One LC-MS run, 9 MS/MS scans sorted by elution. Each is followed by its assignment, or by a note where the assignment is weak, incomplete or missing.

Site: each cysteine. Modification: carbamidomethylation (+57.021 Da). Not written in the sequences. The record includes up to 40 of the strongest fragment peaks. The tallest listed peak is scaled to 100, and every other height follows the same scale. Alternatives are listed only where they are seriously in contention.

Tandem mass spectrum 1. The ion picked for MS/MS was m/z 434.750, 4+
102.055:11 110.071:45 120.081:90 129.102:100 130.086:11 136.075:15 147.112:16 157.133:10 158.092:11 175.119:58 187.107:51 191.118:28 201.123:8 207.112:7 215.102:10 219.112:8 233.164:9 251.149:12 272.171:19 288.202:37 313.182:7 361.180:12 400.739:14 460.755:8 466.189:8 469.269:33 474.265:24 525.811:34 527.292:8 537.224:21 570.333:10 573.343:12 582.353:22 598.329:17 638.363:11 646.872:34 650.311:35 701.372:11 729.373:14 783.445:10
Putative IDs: {"TKDVEILHLRNELR": "99%"}
Fragment assignments: 175.119 is y1+ | 288.202 is y2+ | 400.739 is y6++ | 469.269 is y7++ | 313.182 is y7+++ | 525.811 is y8++ | 582.353 is y9++ | 646.872 is y10++ | 158.092 is y1-NH3+ | 783.445 is y6-NH3+ | 460.755 is y7-NH3++ | 573.343 is y9-H2O++ | 638.363 is y10-NH3++ | 102.055 is imm E | 110.071 is imm H

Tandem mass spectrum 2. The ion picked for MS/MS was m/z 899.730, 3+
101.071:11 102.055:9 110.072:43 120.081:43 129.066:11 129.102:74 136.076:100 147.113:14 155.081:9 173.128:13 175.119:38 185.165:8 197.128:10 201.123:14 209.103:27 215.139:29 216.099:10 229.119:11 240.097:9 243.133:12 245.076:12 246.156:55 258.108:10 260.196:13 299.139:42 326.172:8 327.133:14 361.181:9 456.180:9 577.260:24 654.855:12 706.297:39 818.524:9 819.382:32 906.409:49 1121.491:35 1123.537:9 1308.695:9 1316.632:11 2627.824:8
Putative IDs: {"YYEDLDEVSSTSSVSQSLESEDAR picked at isotope +1": "90%"}
Fragment assignments: 175.119 is y1+ | 246.156 is y2+ | 361.181 is y3+ | 577.260 is y5+ | 706.297 is y6+ | 819.382 is y7+ | 906.409 is y8+ | 1121.491 is y10+ | 327.133 is b2+ | 456.180 is b3+ | 299.139 is a2+ | 173.128 is internal-SL-CO | 201.123 is internal-SL | 215.139 is internal-LE-CO | 216.099 is internal-SQ | 229.119 is internal-DL | 243.133 is internal-LE | 245.076 is internal-ED | 101.071 is imm Q | 102.055 is imm E | 136.076 is imm Y

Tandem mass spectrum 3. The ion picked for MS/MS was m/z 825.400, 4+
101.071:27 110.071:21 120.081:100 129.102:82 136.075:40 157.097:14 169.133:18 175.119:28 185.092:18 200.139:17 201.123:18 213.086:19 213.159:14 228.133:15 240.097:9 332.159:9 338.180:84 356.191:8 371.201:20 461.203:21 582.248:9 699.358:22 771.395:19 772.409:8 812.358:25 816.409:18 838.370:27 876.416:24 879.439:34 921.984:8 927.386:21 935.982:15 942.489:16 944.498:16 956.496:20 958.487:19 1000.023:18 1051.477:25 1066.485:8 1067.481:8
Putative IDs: {"RVDQLKSDQSRLDSELKNMQDMVEDYR": "90%"}
Fragment assignments: 175.119 is y1+ | 338.180 is y2+ | 582.248 is y4+ | 812.358 is y6+ | 927.386 is y7+ | 371.201 is b3+ | 942.489 is b8+ | 771.395 is b13++ | 879.439 is b15++ | 935.982 is b16++ | 1000.023 is b17++ | 332.159 is y5-H2O++ | 120.081 is b2-NH3++ | 101.071 is imm Q | 136.075 is imm Y

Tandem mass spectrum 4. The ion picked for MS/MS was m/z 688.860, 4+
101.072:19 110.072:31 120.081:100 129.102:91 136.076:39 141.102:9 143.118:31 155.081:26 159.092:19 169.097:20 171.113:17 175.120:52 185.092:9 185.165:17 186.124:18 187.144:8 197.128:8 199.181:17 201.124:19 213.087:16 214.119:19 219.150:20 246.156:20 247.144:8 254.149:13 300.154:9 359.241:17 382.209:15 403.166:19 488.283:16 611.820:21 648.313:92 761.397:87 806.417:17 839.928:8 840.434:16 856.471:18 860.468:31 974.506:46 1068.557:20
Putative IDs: {"LKEKLEDPDPGVQ[+0.9840]SAAVNVICELAR": "90%", "LKEKLEDPDPGVQSAAVNVICELAR picked at isotope +1": "5%"}
The 1 Da shift has two readings: isotope or deamidation.
Fragment assignments (top candidate): 175.120 is y1+ | 246.156 is y2+ | 359.241 is y3+ | 488.283 is y4+ | 648.313 is y5+ | 761.397 is y6+ | 860.468 is y7+ | 974.506 is y8+ | 856.471 is b7+ | 1068.557 is b9+ | 611.820 is b11++ | 840.434 is b16++ | 143.118 is internal-AV-CO | 155.081 is internal-PG | 171.113 is internal-AV | 185.092 is internal-DP-CO | 186.124 is internal-VN-CO | 213.087 is internal-DP | 214.119 is internal-VN | 254.149 is internal-PGV | 403.166 is internal-ICE

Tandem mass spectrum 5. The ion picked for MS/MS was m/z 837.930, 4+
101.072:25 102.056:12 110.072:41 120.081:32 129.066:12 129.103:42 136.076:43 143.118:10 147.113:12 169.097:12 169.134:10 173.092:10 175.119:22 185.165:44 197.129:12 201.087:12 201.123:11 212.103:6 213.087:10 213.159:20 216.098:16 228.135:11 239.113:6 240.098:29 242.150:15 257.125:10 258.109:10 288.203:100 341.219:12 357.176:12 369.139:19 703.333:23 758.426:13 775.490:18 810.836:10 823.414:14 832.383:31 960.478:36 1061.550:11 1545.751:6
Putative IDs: {"VLQQEAEIDSIHQLVVGATENIKEGNEDIR picked at isotope +1": "40%", "VLQQ[+0.9840]EAEIDSIHQLVVGATENIKEGNEDIR": "35%", "VLQQEAEIDSIHQ[+0.9840]LVVGATENIKEGNEDIR": "5%"}
Fragment assignments (top candidate): 175.119 is y1+ | 288.203 is y2+ | 703.333 is y6+ | 832.383 is y7+ | 960.478 is y8+ | 1545.751 is y14+ | 1061.550 is y19++ | 213.159 is b2+ | 341.219 is b3+ | 185.165 is a2+ | 129.066 is internal-GA | 173.092 is internal-AT | 201.087 is internal-EA | 201.123 is internal-SI | 228.135 is internal-NI | 240.098 is internal-QE-H2O | 242.150 is internal-LQ | 257.125 is internal-QQ | 258.109 is internal-QE | 357.176 is internal-ENI | 101.072 is imm Q | 102.056 is imm E | 110.072 is imm H

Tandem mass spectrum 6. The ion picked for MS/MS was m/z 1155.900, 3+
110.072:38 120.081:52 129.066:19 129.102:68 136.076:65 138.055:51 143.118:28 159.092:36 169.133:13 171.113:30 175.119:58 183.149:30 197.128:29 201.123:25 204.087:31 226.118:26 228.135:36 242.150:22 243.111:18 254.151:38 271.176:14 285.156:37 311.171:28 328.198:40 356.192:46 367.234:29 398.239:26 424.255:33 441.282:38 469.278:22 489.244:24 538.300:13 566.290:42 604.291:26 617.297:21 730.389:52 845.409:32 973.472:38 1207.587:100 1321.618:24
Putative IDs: {"AGGLGLNLQAADTVVIFDSDWNPHQDLQAQDR picked at isotope +1": "85%"}
Fragment assignments: 175.119 is y1+ | 489.244 is y4+ | 617.297 is y5+ | 730.389 is y6+ | 845.409 is y7+ | 973.472 is y8+ | 1207.587 is y10+ | 604.291 is y10++ | 1321.618 is y11+ | 129.066 is b2+ | 356.192 is b5+ | 469.278 is b6+ | 566.290 is b7-NH3+ | 328.198 is a5+ | 441.282 is a6+ | 143.118 is internal-GL-CO | 171.113 is internal-GL | 201.123 is internal-TV | 228.135 is internal-LN | 242.150 is internal-LQ | 285.156 is internal-GLN | 398.239 is internal-LGLN | 110.072 is imm H | 120.081 is imm F | 159.092 is imm W

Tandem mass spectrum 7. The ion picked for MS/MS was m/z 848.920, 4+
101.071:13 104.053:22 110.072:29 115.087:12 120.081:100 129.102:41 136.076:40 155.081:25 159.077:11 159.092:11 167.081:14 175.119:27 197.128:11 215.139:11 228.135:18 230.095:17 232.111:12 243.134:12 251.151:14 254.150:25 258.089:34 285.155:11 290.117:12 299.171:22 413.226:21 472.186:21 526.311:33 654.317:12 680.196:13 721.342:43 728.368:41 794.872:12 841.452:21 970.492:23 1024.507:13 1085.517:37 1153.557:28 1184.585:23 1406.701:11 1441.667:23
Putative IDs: {"TGMLEELHLEPGVVQGLFPCVDELSDIHTR picked at isotope +1": "60%", "TGMLEELHLEPGVVQ[+0.9840]GLFPCVDELSDIHTR": "30%"}
The 1 Da shift has two readings: isotope or deamidation.
Fragment assignments (top candidate): 175.119 is y1+ | 413.226 is y3+ | 526.311 is y4+ | 728.368 is y6+ | 841.452 is y7+ | 970.492 is y8+ | 1085.517 is y9+ | 1184.585 is y10+ | 1441.667 is y12+ | 721.342 is y12++ | 794.872 is y13++ | 159.077 is b2+ | 290.117 is b3+ | 1024.507 is b9+ | 1153.557 is b10+ | 654.317 is b12++ | 1406.701 is b13+ | 155.081 is internal-PG | 215.139 is internal-LE-CO | 228.135 is internal-VQ | 230.095 is internal-PC-CO | 243.134 is internal-LE | 251.151 is internal-LH | 254.150 is internal-PGV | 258.089 is internal-PC | 285.155 is internal-VQG | 299.171 is internal-QGL | 472.186 is internal-PCVD | 101.071 is imm Q | 104.053 is imm M | 110.072 is imm H | 120.081 is imm F

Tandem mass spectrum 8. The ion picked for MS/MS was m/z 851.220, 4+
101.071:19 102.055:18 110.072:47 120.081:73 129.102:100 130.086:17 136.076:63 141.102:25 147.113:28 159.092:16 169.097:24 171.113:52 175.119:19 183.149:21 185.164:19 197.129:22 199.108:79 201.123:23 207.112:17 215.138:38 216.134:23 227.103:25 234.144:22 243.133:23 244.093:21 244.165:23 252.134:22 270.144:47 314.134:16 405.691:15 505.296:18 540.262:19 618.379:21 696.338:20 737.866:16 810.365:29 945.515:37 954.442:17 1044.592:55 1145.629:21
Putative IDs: {"TPAPATTTSHNPLANILSKVEITPESILSALSK": "90%"}
Fragment assignments: 147.113 is y1+ | 234.144 is y2+ | 505.296 is y5+ | 618.379 is y6+ | 1044.592 is y10+ | 1145.629 is y11+ | 199.108 is b2+ | 270.144 is b3+ | 540.262 is b11++ | 737.866 is b15++ | 129.102 is y1-H2O+ | 130.086 is y1-NH3+ | 216.134 is y2-H2O+ | 201.123 is y4-NH3++ | 252.134 is b3-H2O+ | 171.113 is a2+ | 141.102 is internal-PA-CO | 169.097 is internal-PA | 197.129 is internal-IT-H2O | 215.138 is internal-IT | 227.103 is internal-PE | 243.133 is internal-EI | 314.134 is internal-PES | 102.055 is imm E | 110.072 is imm H

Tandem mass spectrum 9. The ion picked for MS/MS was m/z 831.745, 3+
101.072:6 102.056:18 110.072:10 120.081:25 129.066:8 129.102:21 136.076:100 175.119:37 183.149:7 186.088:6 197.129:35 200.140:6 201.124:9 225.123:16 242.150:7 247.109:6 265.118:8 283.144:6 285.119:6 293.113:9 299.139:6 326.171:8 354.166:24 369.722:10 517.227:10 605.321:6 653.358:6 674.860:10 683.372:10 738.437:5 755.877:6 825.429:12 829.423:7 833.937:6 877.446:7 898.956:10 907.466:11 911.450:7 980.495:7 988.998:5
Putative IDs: {"[-17.0265]-QIEYYFSVDNLERDFFLRR": "90%"}
Fragment assignments: 175.119 is y1+ | 738.437 is y5+ | 369.722 is y5++ | 683.372 is y10++ | 833.937 is y13++ | 907.466 is y14++ | 988.998 is y15++ | 225.123 is b2+ | 354.166 is b3+ | 517.227 is b4+ | 674.860 is y10-NH3++ | 825.429 is y13-NH3++ | 898.956 is y14-NH3++ | 980.495 is y15-NH3++ | 197.129 is a2+ | 326.171 is a3+ | 265.118 is internal-EY-CO | 293.113 is internal-EY | 101.072 is imm Q | 102.056 is imm E | 120.081 is imm F | 136.076 is imm Y

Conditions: The biological material was derived from Homo sapiens. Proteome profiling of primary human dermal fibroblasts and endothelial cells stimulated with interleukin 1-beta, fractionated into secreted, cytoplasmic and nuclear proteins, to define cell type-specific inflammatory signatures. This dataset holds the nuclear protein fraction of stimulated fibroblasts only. Sample conditions: material: fibroblast cells; treatment: interleukin 1-beta; extract: nuclear protein fraction; method: data-dependent LC-MS/MS, Q Exactive, label-free. The enzyme used for digestion was trypsin. How were the ions fragmented? By HCD.